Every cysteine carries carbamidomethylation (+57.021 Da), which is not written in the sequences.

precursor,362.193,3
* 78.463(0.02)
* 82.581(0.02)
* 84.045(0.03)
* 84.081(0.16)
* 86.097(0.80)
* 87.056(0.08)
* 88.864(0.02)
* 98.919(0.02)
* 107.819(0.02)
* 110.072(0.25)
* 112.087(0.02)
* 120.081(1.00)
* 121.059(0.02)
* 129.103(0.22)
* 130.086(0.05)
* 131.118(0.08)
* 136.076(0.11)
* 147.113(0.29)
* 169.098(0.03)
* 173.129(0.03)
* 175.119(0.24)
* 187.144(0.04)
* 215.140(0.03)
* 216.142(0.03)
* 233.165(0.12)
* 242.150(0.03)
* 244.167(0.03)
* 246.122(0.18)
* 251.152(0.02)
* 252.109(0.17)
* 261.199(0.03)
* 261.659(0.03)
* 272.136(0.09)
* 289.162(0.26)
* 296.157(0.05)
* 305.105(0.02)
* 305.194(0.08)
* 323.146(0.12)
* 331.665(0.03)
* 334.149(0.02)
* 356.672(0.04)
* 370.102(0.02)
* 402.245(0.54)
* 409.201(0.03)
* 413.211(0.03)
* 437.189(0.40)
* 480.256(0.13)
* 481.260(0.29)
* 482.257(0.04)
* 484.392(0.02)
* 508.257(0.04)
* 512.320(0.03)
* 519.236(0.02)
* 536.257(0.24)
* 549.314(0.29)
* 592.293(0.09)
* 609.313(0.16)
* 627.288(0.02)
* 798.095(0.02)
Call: HNANVFINR
P(correct): 99%
Formula: C47H73N17O13
Backbone bonds with an ion: 7 of 8
Matched peaks:
120.081: imm(F)
86.097: imm(L/I)
402.245: y3
437.189: b4
549.314: y4
289.162: y2
110.072: imm(H)
175.119: y1
536.257: b5
252.109: b2
323.146: b3
272.136: y2-NH3
87.056: imm(N)
519.236: b5-NH3
112.087: imm(R-NH3)

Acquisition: Species: Psylliodes chrysocephalus. Whole bodies of four females pooled, urea/thiourea extraction, chloroform/methanol precipitation, trypsin digestion in RapiGest, C18 StageTip cleanup; nano-LC reversed phase on Q Exactive HF, data-dependent top-10 HCD, label-free quantification in MaxQuant. Conditions of this sample: material: whole body, adult females (pool of 4). Cleaved with trypsin. Peptide fragmentation: HCD.